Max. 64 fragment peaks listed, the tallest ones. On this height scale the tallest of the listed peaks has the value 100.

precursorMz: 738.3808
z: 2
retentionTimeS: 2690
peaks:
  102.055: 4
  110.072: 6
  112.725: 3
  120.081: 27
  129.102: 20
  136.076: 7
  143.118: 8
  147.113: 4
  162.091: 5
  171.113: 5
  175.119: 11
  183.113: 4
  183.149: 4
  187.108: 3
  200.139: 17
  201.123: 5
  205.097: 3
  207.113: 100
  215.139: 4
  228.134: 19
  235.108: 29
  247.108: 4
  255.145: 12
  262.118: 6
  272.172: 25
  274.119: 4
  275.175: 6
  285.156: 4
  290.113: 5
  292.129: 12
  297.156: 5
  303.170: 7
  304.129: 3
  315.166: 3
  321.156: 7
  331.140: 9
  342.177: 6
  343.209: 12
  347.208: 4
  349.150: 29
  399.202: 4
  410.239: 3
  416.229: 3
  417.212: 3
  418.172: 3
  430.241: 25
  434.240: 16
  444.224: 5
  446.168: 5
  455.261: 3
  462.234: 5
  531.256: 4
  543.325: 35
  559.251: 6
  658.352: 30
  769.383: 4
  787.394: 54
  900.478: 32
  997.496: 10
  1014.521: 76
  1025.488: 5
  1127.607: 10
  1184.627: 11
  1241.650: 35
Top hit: SFGGINLEDISAPR (very high, 99%)
Modifications: none; Calculated monoisotopic mass: 1474.7416 Da; Precursor error: +3.7 ppm; Share of listed intensity explained: 85%; Peptide ends: one end was not made by the enzyme; Order not fixed by the main ion series: S1-F2
Interpreted peaks:
m/z 175.119: y1
m/z 272.172: y2
m/z 343.209: y3
m/z 430.241: y4
m/z 543.325: y5
m/z 658.352: y6
m/z 787.394: y7
m/z 900.478: y8
m/z 1014.521: y9
m/z 1127.607: y10
m/z 1184.627: y11
m/z 1241.650: y12
m/z 235.108: b2
m/z 292.129: b3
m/z 349.150: b4
m/z 462.234: b5
m/z 255.145: y2-NH3
m/z 769.383: y7-H2O
m/z 997.496: y9-NH3
m/z 274.119: b3-H2O
m/z 331.140: b4-H2O
m/z 444.224: b5-H2O
m/z 559.251: b6-NH3
m/z 207.113: a2
m/z 321.156: a4
m/z 434.240: a5
m/z 143.118: internal-GI-CO
m/z 171.113: internal-GI
m/z 183.113: internal-IS-H2O
m/z 200.139: internal-IN-CO
m/z 201.123: internal-IS
m/z 205.097: internal-FG
m/z 228.134: internal-IN
m/z 262.118: internal-FGG
m/z 285.156: internal-GIN
m/z 342.177: internal-GGIN
m/z 102.055: E immonium
m/z 120.081: F immonium

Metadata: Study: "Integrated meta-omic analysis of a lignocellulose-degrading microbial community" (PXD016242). Conditions of this sample: organism: SEM1b microbial consortium (Ruminiclostridium thermocellum, Coprothermobacter proteolyticus, Methanothermobacter thermautotrophicus and others); material: cells from culture; medium: spruce cellulose medium; time: 23 h. Enzyme: trypsin. Instrument and fragmentation method: Q Exactive, HCD.